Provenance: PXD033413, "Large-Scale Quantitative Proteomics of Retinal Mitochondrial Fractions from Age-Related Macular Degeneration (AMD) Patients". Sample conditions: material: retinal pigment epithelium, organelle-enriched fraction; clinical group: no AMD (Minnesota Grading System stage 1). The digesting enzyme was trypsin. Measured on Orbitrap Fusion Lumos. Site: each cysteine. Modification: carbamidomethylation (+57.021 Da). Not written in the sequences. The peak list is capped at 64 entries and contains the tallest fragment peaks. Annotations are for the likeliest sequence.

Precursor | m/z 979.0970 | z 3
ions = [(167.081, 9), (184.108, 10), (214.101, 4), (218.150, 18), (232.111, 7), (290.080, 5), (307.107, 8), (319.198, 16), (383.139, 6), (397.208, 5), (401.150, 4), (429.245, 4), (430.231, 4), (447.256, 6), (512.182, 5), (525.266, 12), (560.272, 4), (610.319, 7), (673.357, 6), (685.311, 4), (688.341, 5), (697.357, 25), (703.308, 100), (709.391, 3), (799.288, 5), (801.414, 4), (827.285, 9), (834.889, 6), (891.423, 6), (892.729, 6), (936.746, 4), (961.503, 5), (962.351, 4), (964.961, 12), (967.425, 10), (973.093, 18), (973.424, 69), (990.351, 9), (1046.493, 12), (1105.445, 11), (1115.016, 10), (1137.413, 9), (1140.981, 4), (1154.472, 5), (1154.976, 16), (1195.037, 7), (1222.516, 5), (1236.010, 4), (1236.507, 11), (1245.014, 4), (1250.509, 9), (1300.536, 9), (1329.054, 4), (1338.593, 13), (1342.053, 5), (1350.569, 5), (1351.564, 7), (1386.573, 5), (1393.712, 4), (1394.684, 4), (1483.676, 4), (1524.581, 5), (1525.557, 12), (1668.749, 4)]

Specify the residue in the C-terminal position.
Residue: lysine (K).

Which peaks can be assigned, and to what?
y2 (218.15), a2 (232.11), EC internal (290.08), y3 (319.20), b4-NH3 (401.15), y4-H2O (429.25), y4-NH3 (430.23), y4 (447.26), y5 (610.32), y12^2 (697.36), y6 (709.39), b7-NH3 (827.29), y14^2 (834.89), y15^2 (891.42), y22^3 (892.73), y16^2 (964.96), p-H2O^3 (973.09), p-NH3^3 (973.42), b8-NH3 (990.35), y17^2 (1046.49), b18-NH3^2 (1105.45), y18^2 (1115.02), b9-NH3 (1137.41), b19-H2O^2 (1154.47), b19-NH3^2 (1154.98), y19^2 (1195.04), b20-H2O^2 (1236.01), b20-NH3^2 (1236.51), b20^2 (1245.01), b21-NH3^2 (1300.54), y22^2 (1338.59), b22-H2O^2 (1350.57), b23-NH3^2 (1386.57), y12 (1393.71), b12-H2O (1524.58), b12-NH3 (1525.56), y14 (1668.75)

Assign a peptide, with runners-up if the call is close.
QMGTECHYFICDVGNREEVYQTAK
Confidence: 0.99
Also possible: -